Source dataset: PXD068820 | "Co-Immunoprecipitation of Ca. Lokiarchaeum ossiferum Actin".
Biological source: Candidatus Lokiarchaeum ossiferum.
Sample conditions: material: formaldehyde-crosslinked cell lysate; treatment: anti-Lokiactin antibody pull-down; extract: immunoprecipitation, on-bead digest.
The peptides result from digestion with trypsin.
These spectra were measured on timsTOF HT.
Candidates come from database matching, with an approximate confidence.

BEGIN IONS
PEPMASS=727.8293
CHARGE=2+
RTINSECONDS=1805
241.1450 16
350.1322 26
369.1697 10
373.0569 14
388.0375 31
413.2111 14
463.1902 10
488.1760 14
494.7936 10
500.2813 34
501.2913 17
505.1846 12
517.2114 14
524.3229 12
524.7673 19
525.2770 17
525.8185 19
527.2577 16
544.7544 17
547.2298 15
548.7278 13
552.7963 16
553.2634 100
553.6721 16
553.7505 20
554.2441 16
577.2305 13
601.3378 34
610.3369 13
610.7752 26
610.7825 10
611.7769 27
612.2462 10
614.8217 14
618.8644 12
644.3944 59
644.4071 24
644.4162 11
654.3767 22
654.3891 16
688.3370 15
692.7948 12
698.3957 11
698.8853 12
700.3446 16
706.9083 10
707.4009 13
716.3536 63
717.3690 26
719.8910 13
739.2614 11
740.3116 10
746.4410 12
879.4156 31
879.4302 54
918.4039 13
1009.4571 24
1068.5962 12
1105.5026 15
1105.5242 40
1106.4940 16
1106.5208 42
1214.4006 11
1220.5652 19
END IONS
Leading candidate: AYDPEYDTPVER
ID confidence: almost certain
Other contenders: n/a
Elemental formula: C64H91N15O24
Calculated mass: 1453.6361 Da
Explained intensity: 33%
Protein: Sulfide dehydrogenase subunit alpha (NEF87_003529, A0ABY6HUQ2)
Taxon: Candidatus Lokiarchaeum
Precursor neutral mass: 1453.644 Da
Stretches of unproven order: A1-Y2, P4-E5, P9-R12
Fragment annotation: 500.2813 = y4; 601.3378 = y5; 716.3536 = y6; 879.4156 = y7; 1105.5242 = y9; 553.2634 = y9^2; 1220.5652 = y10; 610.7752 = y10^2; 350.1322 = b3; 544.7544 = y9-17^2; 1106.5208 = y9 M+1